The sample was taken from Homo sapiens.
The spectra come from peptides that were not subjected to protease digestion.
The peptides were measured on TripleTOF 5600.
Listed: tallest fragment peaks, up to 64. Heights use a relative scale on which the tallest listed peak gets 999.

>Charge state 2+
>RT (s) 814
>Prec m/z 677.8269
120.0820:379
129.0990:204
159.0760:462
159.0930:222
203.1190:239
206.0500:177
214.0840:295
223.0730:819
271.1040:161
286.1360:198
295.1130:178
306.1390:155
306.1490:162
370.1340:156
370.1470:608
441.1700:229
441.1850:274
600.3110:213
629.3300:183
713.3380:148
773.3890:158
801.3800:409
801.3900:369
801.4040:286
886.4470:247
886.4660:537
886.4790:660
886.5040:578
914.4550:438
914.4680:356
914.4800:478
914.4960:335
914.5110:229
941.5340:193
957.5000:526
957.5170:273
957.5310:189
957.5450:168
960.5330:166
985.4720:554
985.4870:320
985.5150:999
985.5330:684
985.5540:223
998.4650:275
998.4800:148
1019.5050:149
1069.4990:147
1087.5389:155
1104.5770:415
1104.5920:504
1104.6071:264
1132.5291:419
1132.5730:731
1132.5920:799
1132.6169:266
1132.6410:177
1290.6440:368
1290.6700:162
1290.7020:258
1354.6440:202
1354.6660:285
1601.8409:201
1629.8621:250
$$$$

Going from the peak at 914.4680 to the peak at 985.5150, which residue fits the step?
The step is 71.0470; alanine (A) has residue mass 71.0371 and matches it.

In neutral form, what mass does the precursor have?
1353.639 Da, i.e. (m/z − 1.00728) × 2.

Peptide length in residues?
13 residues in total.

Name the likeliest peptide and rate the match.
GDLASRSNIAFM[Oxidation]G
P(correct): 0.99
Close rivals: none close

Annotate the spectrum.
{"y2": 223.07, "y3": 370.15, "y4": 441.19, "y9": 998.47, "y10": 1069.50, "b3": 286.14, "b6": 600.31, "b8": 801.38, "b9": 914.47, "b10": 985.52, "b11": 1132.57, "y2-64": 159.08, "a8": 773.39, "a9": 886.48, "a11": 1104.58, "precursor": 1354.64, "F immonium": 120.08}

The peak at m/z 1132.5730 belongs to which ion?
The ion observed at m/z 1132.5730 is b11. It represents the first 11 residues (GDLASRSNIAF), charge 1+.